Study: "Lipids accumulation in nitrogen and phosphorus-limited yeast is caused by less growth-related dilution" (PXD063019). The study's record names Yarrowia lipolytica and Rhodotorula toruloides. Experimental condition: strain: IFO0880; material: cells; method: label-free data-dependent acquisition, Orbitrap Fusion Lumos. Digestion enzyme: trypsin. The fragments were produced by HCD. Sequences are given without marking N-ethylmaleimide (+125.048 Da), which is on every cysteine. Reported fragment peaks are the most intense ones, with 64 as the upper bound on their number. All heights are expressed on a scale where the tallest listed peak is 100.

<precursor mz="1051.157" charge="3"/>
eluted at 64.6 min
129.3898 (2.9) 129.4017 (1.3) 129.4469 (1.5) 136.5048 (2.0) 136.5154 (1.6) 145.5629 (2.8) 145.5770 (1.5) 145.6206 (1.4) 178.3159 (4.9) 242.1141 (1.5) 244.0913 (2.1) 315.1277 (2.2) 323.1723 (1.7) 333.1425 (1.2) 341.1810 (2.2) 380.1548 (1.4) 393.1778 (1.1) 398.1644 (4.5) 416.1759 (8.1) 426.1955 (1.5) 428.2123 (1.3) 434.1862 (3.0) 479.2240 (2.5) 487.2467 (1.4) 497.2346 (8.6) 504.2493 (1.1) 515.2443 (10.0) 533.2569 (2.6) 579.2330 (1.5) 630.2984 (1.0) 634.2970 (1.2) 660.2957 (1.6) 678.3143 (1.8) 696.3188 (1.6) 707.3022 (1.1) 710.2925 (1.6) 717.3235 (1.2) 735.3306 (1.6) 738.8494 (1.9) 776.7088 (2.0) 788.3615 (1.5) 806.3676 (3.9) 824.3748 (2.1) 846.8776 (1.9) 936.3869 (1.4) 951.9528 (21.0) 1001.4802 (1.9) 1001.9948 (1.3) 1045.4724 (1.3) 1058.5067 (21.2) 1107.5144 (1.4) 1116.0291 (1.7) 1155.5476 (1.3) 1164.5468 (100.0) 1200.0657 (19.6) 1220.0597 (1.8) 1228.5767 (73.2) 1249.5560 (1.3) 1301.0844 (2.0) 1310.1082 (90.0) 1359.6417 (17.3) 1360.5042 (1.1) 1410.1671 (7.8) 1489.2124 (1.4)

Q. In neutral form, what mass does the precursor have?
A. 3150.449 Da, from (m/z − 1.00728) × 3.

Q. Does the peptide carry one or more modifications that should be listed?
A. None to report.

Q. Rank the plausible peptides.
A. SSSATVYGAPDNVPISESSPLRPESCYGR
Conf.: confident

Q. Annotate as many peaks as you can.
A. y5 at 710.2925; y7 at 936.3869; y12++ at 738.8494; y14++ at 846.8776; y16++ at 951.9528; y17++ at 1001.4802; y18++ at 1058.5067; y19++ at 1116.0291; y20++ at 1164.5468; y21++ at 1200.0657; y22++ at 1228.5767; y23++ at 1310.1082; y24++ at 1359.6417; y25++ at 1410.1671; y27++ at 1489.2124; b4 at 333.1425; b5 at 434.1862; b6 at 533.2569; b7 at 696.3188; b9 at 824.3748; b13 at 1249.5560; y19-NH3++ at 1107.5144; y20-H2O++ at 1155.5476; y22-NH3++ at 1220.0597; b3-H2O at 244.0913; b4-H2O at 315.1277; b5-H2O at 416.1759; b6-H2O at 515.2443; b7-H2O at 678.3143; b8-H2O at 735.3306; b9-H2O at 806.3676; p-NH3+++ at 1045.4724; internal-APDN at 398.1644; internal-PDNV at 426.1955

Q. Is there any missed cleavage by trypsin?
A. Missed sites: 0.

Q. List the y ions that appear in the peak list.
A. y5, y7, y12, y14, y16, y17, y18, y19, y20, y21, y22, y23, y24, y25 and y27.

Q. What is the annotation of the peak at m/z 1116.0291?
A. It is y19++ at m/z 1116.0291: the last 19 residues (DNVPISESSPLRPESCYGR), charge 2+.